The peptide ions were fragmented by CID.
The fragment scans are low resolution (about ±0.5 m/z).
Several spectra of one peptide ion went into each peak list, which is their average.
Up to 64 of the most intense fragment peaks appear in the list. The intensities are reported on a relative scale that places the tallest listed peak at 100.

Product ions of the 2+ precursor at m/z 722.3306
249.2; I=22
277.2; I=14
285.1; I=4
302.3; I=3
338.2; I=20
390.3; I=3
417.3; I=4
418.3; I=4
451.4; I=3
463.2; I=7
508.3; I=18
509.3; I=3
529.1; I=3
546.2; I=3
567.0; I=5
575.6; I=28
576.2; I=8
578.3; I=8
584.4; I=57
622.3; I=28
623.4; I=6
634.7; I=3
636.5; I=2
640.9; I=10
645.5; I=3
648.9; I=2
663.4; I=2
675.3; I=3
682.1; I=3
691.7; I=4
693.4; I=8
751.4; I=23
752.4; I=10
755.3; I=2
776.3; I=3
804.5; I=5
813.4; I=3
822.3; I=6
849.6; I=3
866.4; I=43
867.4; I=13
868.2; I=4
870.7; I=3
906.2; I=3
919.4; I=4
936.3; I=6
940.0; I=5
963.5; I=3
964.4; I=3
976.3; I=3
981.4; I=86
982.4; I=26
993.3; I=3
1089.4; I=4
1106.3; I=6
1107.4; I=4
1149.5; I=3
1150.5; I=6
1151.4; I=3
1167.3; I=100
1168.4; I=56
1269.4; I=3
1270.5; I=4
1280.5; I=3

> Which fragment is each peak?
338.2 y2, 451.4 y3, 508.3 y4, 622.3 y5, 751.4 y6, 866.4 y7, 981.4 y8, 1167.3 y9, 584.4 y9²⁺, 1280.5 y10, 640.9 y10²⁺, 277.2 b2, 463.2 b3, 578.3 b4, 693.4 b5, 822.3 b6, 936.3 b7, 993.3 b8, 1269.4 b10, 963.5 y8-H2O, 964.4 y8-NH3, 1149.5 y9-H2O, 1150.5 y9-NH3, 675.3 b5-H2O, 919.4 b7-NH3, 976.3 b8-NH3, 1089.4 b9-NH3, 249.2 a2, 509.3 y4+i, 623.4 y5+i, 752.4 y6+i, 867.4 y7+i, 982.4 y8+i, 1151.4 y9-NH3+i, 1168.4 y9+i

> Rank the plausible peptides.
YLWDDENGIYR (prob. 99%)

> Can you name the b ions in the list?
b2, b3, b4, b5, b6, b7, b8 and b10.

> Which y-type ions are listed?
y2, y3, y4, y5, y6, y7, y8, y9 and y10.

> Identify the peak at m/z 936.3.
m/z 936.3 is assigned as b7, that is, the first 7 residues (YLWDDEN), charge 1+.